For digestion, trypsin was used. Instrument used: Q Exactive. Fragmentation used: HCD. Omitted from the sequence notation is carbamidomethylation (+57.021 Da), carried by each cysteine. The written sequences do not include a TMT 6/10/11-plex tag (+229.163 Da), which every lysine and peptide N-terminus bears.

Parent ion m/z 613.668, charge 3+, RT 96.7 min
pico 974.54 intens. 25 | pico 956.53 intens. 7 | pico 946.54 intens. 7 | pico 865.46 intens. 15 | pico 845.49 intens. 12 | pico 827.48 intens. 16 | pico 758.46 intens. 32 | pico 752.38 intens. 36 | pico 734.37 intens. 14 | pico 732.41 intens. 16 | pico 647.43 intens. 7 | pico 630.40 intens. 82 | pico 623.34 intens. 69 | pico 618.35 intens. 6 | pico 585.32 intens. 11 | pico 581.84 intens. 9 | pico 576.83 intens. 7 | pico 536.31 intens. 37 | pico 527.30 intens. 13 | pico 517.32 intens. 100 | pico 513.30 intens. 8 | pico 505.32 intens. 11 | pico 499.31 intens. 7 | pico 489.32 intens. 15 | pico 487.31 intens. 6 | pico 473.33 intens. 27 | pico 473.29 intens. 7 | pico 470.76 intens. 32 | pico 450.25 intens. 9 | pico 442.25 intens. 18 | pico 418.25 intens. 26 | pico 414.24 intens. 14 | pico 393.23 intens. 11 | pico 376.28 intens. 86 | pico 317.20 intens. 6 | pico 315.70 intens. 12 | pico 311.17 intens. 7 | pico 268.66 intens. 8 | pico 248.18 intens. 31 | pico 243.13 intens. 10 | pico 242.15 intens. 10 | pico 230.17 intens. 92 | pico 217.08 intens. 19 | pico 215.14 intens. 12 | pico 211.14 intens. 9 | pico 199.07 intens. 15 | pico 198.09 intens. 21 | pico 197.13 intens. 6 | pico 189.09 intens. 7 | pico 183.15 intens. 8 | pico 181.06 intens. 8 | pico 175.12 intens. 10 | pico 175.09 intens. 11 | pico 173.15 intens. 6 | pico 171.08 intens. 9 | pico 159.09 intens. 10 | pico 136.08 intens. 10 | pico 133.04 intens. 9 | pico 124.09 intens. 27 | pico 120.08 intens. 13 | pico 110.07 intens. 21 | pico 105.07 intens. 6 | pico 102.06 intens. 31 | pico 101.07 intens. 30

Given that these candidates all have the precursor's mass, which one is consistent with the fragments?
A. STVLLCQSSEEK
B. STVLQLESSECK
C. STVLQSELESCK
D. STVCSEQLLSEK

C. Counting the matched b and y ions gives 6 for A, 9 for B, 13 for C and 6 for D.

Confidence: near certain
Fragment matches:
101.07 immonium Q
102.06 immonium E
133.04 immonium C(cam)
189.09 int SE-CO
199.07 int SE-H2O
215.14 int EL-CO
217.08 int SE
230.17 intact tag
242.15 int LQ
243.13 int EL
268.66 y2++
317.20 b1+
376.28 y1+
418.25 b2+
489.32 a3+
499.31 b3-H2O+
517.32 b3+
536.31 y2+
623.34 y3+
630.40 b4+
734.37 y4-H2O+
752.38 y4+
758.46 b5+
827.48 b6-H2O+
845.49 b6+
865.46 y5+
946.54 a7+
956.53 b7-H2O+
974.54 b7+